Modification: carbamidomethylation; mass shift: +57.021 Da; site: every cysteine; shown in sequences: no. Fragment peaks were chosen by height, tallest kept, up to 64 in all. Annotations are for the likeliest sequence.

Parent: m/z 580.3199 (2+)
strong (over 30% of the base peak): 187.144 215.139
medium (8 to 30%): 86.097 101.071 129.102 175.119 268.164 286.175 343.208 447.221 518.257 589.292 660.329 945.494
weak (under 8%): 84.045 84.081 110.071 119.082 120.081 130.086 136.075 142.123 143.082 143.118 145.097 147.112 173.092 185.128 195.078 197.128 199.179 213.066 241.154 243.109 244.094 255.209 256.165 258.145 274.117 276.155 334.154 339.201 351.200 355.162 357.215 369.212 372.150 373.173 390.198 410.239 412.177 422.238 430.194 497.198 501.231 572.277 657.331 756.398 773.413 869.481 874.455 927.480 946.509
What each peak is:
imm E-H2O	84.045
imm K-NH3	84.081
imm L/I	86.097
y1-H2O	129.102
y1-NH3	130.086
int. AA	143.082
int. AT-CO	145.097
y1	147.112
int. AT	173.092
int. LA	185.128
a2	187.144
b2-H2O	197.128
b2	215.139
int. AGN	243.109
int. NE	244.094
int. LAA	256.165
y2-H2O	258.145
b3-H2O	268.164
y2	276.155
b3	286.175
int. ATLA	357.215
b4-H2O	369.212
int. AGNE	372.150
y3-NH3	373.173
y3	390.198
y4-NH3	430.194
y4	447.221
y5-NH3	501.231
y5	518.257
y6	589.292
y7	660.329
y8	773.413
y9	874.455
y10-H2O	927.480
y10	945.494
Plausible peptides: {"TLATLAAAGNEK": 0.99}
Mods: none
Elemental formula: C49H86N14O18
Explained intensity: 82%
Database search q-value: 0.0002
Precursor neutral mass: 1158.625 Da

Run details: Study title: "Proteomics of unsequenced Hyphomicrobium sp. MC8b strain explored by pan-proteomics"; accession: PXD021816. organism=Hyphomicrobium sp. MC8b. Experimental condition: strain: MC8b; material: cells; medium: mineral minimal medium; time: exponential phase; genome: PRJEB40967. The proteins had been digested by trypsin. What were the spectra measured on? Q Exactive HF.